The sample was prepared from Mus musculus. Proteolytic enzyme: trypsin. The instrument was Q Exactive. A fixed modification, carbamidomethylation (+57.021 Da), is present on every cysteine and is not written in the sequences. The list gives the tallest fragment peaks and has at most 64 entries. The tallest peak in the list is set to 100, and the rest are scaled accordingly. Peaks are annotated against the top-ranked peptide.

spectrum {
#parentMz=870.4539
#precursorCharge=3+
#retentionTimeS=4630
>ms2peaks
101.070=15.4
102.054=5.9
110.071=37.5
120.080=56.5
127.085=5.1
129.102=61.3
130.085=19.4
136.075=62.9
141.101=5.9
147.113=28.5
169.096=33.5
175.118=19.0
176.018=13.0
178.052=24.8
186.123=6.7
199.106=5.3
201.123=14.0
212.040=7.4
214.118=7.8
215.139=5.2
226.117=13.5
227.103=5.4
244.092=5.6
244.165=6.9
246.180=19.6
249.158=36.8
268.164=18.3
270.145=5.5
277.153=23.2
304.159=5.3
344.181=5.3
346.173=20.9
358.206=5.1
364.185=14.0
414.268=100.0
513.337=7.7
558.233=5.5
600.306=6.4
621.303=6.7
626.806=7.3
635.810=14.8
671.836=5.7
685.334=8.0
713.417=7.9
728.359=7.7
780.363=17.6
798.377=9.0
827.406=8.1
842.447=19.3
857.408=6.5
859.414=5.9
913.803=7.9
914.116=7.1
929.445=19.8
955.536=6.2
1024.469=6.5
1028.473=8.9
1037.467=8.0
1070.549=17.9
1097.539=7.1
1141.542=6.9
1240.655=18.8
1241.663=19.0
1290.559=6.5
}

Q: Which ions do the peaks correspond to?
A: imm Q 101.070; imm E 102.054; imm H 110.071; y_1-18 129.102; y_1-17 130.085; imm Y 136.075; int(PA-28) 141.101; y_1 147.113; int(PA) 169.096; int(NV-28) 186.123; int(NV) 214.118; y_2 246.180; a_2 249.158; int(VPA) 268.164; b_2 277.153; b_3-18 346.173; b_3 364.185; y_4 414.268; y_5 513.337; b_5 600.306; b_11-18(2+) 626.806; b_11(2+) 635.810; b_12(2+) 685.334; y_7 713.417; b_6 728.359; y_8 842.447; b_7 857.408; y_9 955.536; b_9 1028.473; y_10 1070.549; y_12 1240.655; y_12 M+1 1241.663

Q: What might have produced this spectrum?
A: LYSVHQEGNKNVGLDIEAEVPAVK
Chance of being right: 99%

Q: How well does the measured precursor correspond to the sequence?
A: Error -3.8 ppm vs. calculated m/z 870.4572.

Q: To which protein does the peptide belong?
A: T-complex protein 1 subunit theta (Cct8, P42932), residues 467 to 490; it is shared, with other genes numbering 1.

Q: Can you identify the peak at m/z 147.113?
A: It is y_1 at m/z 147.113: the last residue (K), charge 1+.